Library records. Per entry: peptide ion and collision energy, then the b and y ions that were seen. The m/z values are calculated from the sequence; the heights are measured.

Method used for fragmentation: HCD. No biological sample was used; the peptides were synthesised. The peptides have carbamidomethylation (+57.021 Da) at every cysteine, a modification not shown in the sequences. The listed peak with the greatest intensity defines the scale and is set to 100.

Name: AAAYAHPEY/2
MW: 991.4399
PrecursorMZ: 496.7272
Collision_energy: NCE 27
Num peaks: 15
143.081 68 b2+
182.081 7 y1+
214.119 19 b3+
377.182 2 b4+
390.172 5 y6++
408.177 34 y3+
425.690 8 y7++
461.209 3 y8++
545.235 11 y4+
585.278 3 b6+
616.273 31 y5+
779.336 53 y6+
811.373 4 b8+
850.373 100 y7+
921.410 15 y8+

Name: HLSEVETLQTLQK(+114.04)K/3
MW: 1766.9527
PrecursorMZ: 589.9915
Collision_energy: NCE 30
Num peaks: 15
147.113 56 y1+
251.150 35 b2+
389.251 56 y2+
398.695 26 b7++
455.237 12 b8++
467.225 30 b4+
517.309 35 y3+
566.293 58 b5+
630.393 55 y4+
695.336 86 b6+
715.896 14 y11++
731.441 100 y5+
796.384 98 b7+
859.500 70 y6+
909.468 31 b8+

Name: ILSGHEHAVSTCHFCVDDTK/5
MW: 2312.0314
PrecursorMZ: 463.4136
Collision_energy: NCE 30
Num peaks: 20
147.113 26 y1+
227.175 12 b2+
248.160 100 y2+
363.187 18 y3+
387.698 9 b7++
423.217 13 b8++
478.214 21 y4+
511.224 4 y8++
559.577 3 y14+++
577.283 9 y5+
591.239 12 y9++
641.763 9 y10++
648.277 4 y16+++
667.284 17 y17+++
685.279 29 y11++
696.295 31 y18+++
734.813 9 y12++
737.313 14 y6+
884.382 19 y7+
1021.441 7 y8+

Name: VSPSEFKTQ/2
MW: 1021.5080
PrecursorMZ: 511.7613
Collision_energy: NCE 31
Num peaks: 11
147.076 6 y1+
187.108 12 b2+
248.124 5 y2+
376.219 7 y3+
418.711 100 y7++
462.227 7 y8++
523.287 16 y4+
652.330 16 y5+
739.362 39 y6+
836.415 21 y7+
923.447 7 y8+

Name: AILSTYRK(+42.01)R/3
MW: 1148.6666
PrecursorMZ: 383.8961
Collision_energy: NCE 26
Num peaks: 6
175.119 1 y1+
185.128 4 b2+
383.222 2 y5++
426.738 15 y6++
483.280 100 y7++
539.822 7 y8++

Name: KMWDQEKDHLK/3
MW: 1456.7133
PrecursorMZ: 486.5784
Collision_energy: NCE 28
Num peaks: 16
147.113 52 y1+
260.197 17 y2+
385.214 13 y6++
397.256 15 y3+
449.243 9 y7++
506.757 8 y8++
512.283 7 y4+
531.240 5 b8++
561.249 11 b4+
599.796 56 y9++
640.378 12 y5+
656.311 28 b10++
665.316 100 y10++
769.420 11 y6+
897.479 4 y7+
1012.506 13 y8+

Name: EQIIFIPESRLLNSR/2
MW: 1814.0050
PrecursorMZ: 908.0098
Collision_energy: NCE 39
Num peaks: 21
175.119 15 y1+
258.108 100 b2+
262.151 4 y2+
371.193 48 b3+
376.194 3 y3+
423.251 12 y7++
484.277 12 b4+
489.278 3 y4+
536.299 10 y9++
592.841 3 y10++
602.362 7 y5+
631.345 4 b5+
666.375 4 y11++
722.917 5 y12++
779.459 4 y13++
843.489 7 y14++
845.495 5 y7+
1071.591 13 y9+
1184.675 3 y10+
1331.743 5 y11+
1444.827 2 y12+

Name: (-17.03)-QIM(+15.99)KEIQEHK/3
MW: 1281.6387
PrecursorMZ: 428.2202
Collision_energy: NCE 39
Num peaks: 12
147.113 55 y1+
207.111 6 y3++
225.123 17 b2+
284.172 100 y2+
372.159 80 b3+
413.214 23 y3+
456.251 10 y7++
500.254 16 b4+
541.273 26 y4+
629.296 35 b5+
654.357 21 y5+
783.400 21 y6+